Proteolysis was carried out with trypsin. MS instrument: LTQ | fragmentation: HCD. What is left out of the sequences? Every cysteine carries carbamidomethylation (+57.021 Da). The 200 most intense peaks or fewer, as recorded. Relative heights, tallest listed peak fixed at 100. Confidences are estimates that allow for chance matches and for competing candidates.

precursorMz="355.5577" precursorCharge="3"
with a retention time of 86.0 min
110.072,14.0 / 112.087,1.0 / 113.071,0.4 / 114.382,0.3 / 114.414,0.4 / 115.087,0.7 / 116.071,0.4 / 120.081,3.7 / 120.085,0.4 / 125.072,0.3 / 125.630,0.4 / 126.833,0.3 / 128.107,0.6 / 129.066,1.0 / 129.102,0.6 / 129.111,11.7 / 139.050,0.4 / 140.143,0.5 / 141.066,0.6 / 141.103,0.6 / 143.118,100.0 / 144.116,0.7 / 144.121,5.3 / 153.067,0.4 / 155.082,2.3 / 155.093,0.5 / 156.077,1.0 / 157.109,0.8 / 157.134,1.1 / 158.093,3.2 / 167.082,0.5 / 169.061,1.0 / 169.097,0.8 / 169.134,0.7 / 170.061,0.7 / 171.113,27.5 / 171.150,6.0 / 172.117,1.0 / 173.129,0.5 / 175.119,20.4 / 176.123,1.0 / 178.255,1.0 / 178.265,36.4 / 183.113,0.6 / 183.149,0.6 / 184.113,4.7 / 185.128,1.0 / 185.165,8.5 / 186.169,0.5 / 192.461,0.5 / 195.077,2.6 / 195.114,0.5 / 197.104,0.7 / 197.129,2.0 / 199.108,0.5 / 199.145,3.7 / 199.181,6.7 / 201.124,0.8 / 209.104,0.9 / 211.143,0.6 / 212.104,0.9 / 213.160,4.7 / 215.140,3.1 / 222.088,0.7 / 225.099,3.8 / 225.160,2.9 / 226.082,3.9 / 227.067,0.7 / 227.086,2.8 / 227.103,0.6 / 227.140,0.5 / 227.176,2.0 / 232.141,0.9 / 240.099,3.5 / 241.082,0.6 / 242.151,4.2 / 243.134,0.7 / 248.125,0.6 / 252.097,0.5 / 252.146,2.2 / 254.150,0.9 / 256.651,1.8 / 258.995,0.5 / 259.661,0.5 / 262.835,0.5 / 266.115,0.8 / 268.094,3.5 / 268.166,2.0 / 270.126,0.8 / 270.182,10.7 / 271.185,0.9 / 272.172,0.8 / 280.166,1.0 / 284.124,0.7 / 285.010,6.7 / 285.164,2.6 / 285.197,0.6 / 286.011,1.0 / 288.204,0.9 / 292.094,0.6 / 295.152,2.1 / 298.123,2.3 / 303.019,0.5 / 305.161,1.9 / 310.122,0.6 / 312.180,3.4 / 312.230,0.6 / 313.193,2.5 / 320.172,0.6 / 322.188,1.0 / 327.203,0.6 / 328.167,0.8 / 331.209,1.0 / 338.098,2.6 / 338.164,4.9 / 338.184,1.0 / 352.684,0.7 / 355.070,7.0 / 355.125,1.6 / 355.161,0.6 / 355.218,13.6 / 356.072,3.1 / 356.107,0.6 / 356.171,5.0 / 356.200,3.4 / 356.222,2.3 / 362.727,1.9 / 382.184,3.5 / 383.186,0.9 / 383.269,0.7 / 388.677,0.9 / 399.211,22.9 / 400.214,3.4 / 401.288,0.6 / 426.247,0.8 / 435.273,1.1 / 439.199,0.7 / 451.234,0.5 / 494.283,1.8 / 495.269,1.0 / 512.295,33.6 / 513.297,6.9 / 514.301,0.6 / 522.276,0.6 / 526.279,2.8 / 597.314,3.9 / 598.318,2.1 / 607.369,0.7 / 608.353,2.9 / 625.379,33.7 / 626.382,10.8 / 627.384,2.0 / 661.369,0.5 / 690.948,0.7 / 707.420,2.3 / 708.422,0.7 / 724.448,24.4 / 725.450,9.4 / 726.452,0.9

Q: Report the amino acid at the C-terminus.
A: R (arginine).

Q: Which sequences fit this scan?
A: GIAVVLISHR, 99%

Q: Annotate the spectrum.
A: 175.119 (y1); 312.180 (y2); 399.211 (y3); 512.295 (y4); 256.651 (y4(2+)); 625.379 (y5); 313.193 (y5(2+)); 724.448 (y6); 362.727 (y6(2+)); 171.113 (b2); 242.151 (b3); 157.109 (y1-H2O); 158.093 (y1-NH3); 295.152 (y2-NH3); 382.184 (y3-NH3); 494.283 (y4-H2O); 495.269 (y4-NH3); 607.369 (y5-H2O); 608.353 (y5-NH3); 707.420 (y6-NH3); 143.118 (a2); 157.134 (int(IA-CO)); 171.150 (int(VV-CO)); 173.129 (int(IS-CO)); 183.113 (int(IS-H2O)); 185.128 (int(IA)); 185.165 (int(VL-CO)); 197.104 (int(SH-CO)); 199.145 (int(VV)); 199.181 (int(LI-CO)); 201.124 (int(IS)); 213.160 (int(VL)); 225.099 (int(SH)); 227.176 (int(LI)); 270.182 (int(AVV)); 312.230 (int(VVL)); 320.172 (int(ISH-H2O)); 338.184 (int(ISH)); 383.269 (int(IAVV)); 110.072 (Imm-H); 112.087 (Imm-R-NH3); 144.121 (a2 isotope); 172.117 (b2 isotope); 176.123 (y1 isotope); 186.169 (int(VL-CO) isotope); 271.185 (int(AVV) isotope); 383.186 (y3-NH3 isotope); 400.214 (y3 isotope); 513.297 (y4 isotope); 514.301 (y4 2nd isotope); 626.382 (y5 isotope); 627.384 (y5 2nd isotope); 708.422 (y6-NH3 isotope); 725.450 (y6 isotope); 726.452 (y6 2nd isotope)